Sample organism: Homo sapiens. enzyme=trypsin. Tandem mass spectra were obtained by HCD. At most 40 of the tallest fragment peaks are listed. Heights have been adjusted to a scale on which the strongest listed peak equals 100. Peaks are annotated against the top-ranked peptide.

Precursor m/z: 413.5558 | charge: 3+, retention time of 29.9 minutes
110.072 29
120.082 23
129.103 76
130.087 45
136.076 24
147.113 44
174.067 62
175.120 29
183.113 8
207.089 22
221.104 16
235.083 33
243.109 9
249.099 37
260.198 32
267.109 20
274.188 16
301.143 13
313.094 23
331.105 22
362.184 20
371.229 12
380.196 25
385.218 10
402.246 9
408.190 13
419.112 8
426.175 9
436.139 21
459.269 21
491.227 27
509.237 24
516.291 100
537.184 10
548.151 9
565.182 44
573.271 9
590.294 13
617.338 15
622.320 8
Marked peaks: 110.072 is imm H; 175.120 is y1; 243.109 is internal GGQ; 249.099 is b2-18; 267.109 is b2; 274.188 is y2; 362.184 is b6^2; 380.196 is b3; 385.218 is y3-17; 402.246 is y3; 459.269 is y4; 491.227 is b4-18; 509.237 is b4; 516.291 is y5; 617.338 is y6; 622.320 is b5
First choice: Q[Deamidated]HLEITGGQVR
Probability: 0.99
Modifications: deamidation on Q1
Theoretical neutral mass: 1237.6415 Da
Share of listed intensity explained: 40%
Bonds covered: 9 of 10
From protein: Glutamine--tRNA ligase (QARS1, P47897)
Protein positions: 255-265
Taxon: Homo sapiens
Precursor neutral mass: 1237.646 Da